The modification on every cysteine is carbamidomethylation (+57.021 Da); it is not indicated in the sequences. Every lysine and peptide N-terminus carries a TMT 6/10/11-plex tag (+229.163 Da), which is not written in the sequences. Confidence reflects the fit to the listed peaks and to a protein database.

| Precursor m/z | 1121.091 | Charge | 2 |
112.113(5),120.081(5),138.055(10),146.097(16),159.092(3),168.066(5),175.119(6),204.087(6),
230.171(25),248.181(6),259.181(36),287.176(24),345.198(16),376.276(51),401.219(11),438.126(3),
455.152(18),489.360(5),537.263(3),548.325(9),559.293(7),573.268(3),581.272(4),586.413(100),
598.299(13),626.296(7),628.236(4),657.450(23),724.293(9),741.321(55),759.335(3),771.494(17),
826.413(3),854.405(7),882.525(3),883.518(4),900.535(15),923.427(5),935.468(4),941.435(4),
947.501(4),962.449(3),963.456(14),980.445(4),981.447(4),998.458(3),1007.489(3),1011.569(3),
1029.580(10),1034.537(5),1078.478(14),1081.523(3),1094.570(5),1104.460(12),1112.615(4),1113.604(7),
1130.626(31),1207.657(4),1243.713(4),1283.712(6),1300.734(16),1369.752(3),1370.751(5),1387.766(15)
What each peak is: 376.276 y1 +K, 548.325 y3 +GD, 947.501 y7, 1094.570 y8 +F, 1207.657 y9 +I, 345.198 b1 +N[+0.9840], 559.293 b3 +VD, 935.468 b7, 1034.537 b8 +V, 598.299 b4-H2O, 120.081 imm F, 230.171 whole tag
Possible identities: {"N[+0.9840]VDGTAFVIFGVQDGDK": "confident"}
Formula: C95[13C]8H159N21[15N]2O32 | Monoisotopic mass: 2240.1731 Da | Matched intensity: 20% | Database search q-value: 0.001 | Species: Mus musculus

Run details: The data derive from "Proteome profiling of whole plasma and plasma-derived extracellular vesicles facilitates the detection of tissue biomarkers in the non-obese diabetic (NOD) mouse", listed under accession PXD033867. The sample was sourced from Mus musculus. The sample: strain: NOD; fraction: HiRIEF fraction 01. Enzymatic digestion was performed using trypsin. MS instrument: Q Exactive HF | fragmentation: HCD.